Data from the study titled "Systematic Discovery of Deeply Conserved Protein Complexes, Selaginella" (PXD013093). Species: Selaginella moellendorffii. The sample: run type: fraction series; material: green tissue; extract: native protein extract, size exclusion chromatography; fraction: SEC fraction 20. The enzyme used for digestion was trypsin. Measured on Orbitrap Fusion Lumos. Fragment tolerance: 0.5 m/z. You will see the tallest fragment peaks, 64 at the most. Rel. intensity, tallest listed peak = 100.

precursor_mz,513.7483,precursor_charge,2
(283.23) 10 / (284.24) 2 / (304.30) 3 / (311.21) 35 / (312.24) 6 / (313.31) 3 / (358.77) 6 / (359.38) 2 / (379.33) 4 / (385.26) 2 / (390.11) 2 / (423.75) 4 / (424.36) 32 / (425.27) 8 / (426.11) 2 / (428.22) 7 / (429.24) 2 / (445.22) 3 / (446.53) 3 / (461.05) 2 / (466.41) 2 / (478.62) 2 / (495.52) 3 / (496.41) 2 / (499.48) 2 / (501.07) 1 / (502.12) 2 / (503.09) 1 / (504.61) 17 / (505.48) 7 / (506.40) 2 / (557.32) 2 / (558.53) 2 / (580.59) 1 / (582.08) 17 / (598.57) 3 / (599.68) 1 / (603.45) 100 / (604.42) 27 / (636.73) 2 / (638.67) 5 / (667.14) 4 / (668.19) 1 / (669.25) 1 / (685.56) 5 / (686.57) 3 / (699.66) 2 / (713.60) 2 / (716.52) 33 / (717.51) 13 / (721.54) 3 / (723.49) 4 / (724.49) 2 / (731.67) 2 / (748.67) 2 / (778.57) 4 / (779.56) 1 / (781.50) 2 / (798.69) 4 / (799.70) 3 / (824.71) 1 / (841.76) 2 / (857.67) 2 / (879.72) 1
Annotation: y2 +ER at 304.30, y5 +PSD at 603.45, y6 +I at 716.52, y6(2+) at 358.77, b2 +FY at 311.21, b3 +I at 424.36, b6 +PSD at 723.49, a2 at 283.23, p-H2O(2+) at 504.61, b3+i at 425.27, y5+i at 604.42, y6+i at 717.51, b6+i at 724.49
Proposed peptide: FYIPSDER (very high)
Modified residues: none
Precursor mass error: +0.2 ppm
Backbone bonds with an ion: 3 of 7
Observed mass: 1025.482 Da
Residues the ladder does not order: F1-Y2, P4-D6, E7-R8